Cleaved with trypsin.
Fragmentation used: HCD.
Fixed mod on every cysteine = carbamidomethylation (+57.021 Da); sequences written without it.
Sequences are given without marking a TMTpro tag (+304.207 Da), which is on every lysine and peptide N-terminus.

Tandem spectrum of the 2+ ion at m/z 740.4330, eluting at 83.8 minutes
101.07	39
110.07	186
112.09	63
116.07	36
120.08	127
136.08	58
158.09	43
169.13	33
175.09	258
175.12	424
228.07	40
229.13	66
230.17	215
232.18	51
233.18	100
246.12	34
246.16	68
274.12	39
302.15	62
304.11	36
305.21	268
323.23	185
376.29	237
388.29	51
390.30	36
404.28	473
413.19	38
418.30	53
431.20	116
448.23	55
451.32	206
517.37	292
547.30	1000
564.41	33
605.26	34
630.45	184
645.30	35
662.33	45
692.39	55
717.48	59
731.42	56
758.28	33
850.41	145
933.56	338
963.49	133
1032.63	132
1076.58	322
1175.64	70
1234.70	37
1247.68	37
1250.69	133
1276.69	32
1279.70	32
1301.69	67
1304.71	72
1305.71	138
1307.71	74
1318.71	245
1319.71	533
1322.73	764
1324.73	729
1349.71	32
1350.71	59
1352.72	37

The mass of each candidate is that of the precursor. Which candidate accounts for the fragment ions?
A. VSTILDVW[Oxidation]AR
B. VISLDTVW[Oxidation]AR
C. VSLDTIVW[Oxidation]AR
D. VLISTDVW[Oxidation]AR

D (VLISTDVW[Oxidation]AR).

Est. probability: 90%
Identified fragments: 112.09 [imm R-NH3], 158.09 [y1-NH3], 175.12 [y1], 229.13 [y2-NH3], 246.12 [W[Oxidation]A-CO internal], 246.16 [y2], 274.12 [W[Oxidation]A internal], 302.15 [VW[Oxidation] internal], 304.11 [STD internal], 305.21 [intact tag], 376.29 [a1], 404.28 [b1], 431.20 [y3-NH3], 448.23 [y3], 517.37 [b2], 547.30 [y4], 630.45 [b3], 645.30 [y5-NH3], 662.33 [y5], 717.48 [b4], 731.42 [precursor-H2O++], 850.41 [y7], 933.56 [b6], 963.49 [y8], 1032.63 [b7], 1076.58 [y9], 1234.70 [b8]